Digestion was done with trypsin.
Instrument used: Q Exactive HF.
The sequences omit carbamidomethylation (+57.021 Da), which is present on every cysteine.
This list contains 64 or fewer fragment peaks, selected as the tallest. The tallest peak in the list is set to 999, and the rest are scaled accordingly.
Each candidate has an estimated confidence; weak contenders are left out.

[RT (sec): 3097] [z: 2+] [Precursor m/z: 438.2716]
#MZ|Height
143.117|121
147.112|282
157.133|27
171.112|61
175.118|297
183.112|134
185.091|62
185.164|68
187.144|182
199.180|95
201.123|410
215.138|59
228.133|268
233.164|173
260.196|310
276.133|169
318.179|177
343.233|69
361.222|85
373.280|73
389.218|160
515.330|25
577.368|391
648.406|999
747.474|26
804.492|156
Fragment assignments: y1 at 147.11 | y2 at 260.20 | y3 at 373.28 | y5 at 577.37 | y6 at 648.41 | y7 at 747.47 | y8 at 804.49 | b3 at 228.13 | internal VA-CO at 143.12 | internal VA at 171.11 | internal AGF at 276.13 | internal GFL at 318.18 | internal AGFL at 389.22
Suggested sequence: AGVAGFLLK (0.99)
Calculated monoisotopic mass: 874.5276 Da
Share of listed intensity explained: 65%
Bond coverage: 7 of 8
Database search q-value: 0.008
Order taken from the database: G5-F6